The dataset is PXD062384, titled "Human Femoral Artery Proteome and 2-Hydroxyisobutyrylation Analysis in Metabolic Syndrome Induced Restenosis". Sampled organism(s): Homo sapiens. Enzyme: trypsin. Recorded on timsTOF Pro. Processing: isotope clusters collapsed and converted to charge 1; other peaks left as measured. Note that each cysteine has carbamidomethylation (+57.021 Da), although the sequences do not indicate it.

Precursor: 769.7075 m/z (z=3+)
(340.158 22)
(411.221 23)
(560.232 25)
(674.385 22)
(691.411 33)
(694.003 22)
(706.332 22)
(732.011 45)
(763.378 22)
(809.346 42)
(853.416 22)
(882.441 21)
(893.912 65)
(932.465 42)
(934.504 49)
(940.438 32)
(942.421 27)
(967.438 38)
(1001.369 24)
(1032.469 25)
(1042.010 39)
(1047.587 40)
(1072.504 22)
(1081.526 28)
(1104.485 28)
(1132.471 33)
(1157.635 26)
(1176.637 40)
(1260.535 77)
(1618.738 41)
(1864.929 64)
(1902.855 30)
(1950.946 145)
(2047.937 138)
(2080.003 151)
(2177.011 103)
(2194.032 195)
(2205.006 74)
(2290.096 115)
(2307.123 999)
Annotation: nothing assigned
Top hit: no confident match
Neutral mass: 2306.101 Da